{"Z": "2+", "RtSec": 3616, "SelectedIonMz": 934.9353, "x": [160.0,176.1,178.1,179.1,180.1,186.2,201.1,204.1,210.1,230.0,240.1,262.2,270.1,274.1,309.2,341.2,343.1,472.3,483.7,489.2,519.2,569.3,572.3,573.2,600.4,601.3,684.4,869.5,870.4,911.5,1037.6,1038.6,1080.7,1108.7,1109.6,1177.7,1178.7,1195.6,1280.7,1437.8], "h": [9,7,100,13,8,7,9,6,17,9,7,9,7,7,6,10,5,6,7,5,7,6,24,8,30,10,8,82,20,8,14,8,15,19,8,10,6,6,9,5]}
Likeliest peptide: RGEEGAPGDPAASLEDNLA, 0.99
PTMs: none; Chemical formula: C76H121N23O32; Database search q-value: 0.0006; Observed mass: 1867.856 Da
Assignments: 186.2: a2 | 343.1: b3 | 472.3: b4 | 519.2: b11^2+ | 572.3: a6 | 600.4: b6 | 601.3: b6 13C | 869.5: b9 | 870.4: b9 13C | 1037.6: b11 | 1038.6: b11 13C | 1080.7: a12 | 1108.7: b12 | 1109.6: b12 13C | 1177.7: b13-18 | 1195.6: b13 | 1280.7: a14 | 1437.8: b15

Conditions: Proteins were proteolysed with trypsin. The experiment used HCD for fragmentation. Fragment masses are of low resolution, good to about 0.5 m/z.